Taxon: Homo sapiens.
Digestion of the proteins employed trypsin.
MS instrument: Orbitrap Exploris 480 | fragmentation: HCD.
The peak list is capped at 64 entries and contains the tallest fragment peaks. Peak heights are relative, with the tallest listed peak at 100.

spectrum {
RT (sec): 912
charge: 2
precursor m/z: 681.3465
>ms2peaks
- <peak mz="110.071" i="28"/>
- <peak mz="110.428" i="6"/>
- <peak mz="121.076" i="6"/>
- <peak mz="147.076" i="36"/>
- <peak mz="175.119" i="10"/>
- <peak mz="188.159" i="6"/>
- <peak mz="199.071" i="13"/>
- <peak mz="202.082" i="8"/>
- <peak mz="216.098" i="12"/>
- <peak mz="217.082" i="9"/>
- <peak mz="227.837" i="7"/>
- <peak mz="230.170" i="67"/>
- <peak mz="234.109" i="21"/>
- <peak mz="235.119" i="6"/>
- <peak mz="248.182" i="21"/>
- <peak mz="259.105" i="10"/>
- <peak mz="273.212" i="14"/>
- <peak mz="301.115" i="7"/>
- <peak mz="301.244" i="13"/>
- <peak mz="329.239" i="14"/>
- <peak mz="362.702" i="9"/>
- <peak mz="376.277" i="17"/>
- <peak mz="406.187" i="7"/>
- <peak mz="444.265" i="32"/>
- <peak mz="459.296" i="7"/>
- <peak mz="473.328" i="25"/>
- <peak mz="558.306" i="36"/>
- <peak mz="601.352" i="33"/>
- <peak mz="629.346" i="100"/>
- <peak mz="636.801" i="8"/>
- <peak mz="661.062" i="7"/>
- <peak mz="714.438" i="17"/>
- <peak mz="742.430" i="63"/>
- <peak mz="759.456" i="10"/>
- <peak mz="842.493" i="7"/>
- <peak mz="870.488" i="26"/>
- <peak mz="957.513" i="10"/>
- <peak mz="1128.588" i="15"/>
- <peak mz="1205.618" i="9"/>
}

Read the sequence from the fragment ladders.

The precursor at m/z 681.3465 with charge 2+ has a neutral mass of 1360.678 Da.

b ions in order from the N-terminus, measured from a proton (1.007):
b1 329.239: +328.232 = V with the terminal +229.16
b2 444.265: +115.026 = D
b3 558.306: +114.041 = N
b4 629.346: +71.040 = A
b5 742.430: +113.084 = L/I
b6 870.488: +128.058 = Q
b7 957.513: +87.025 = S
b9 1128.588: +171.075 = perhaps G + N (order unknown)
Remaining mass between the last b ion and MH+ - H2O: 215.09 = perhaps N + T, or Q + S (order unknown)

Putting the steps together: (+229.16)-VDNALQS(171.075 Da)(215.09 Da). This is not a full sequence. Read L as L or I.

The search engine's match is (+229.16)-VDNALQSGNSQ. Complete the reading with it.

171.075 = GN (calculated 171.064)
215.09 = SQ (calculated 215.091)
The peptide's calculated mass is 1360.679 Da.

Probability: 99%
Fragment annotation: 147.076 is y1 | 202.082 is int NS | 216.098 is y2-H2O | 217.082 is y2-NH3 | 230.170 is tag ion | 234.109 is y2 | 259.105 is int SGN | 301.115 is int DNA | 301.244 is a1 | 329.239 is b1 | 444.265 is b2 | 558.306 is b3 | 601.352 is a4 | 629.346 is b4 | 714.438 is a5 | 742.430 is b5 | 842.493 is a6 | 870.488 is b6 | 957.513 is b7 | 1128.588 is b9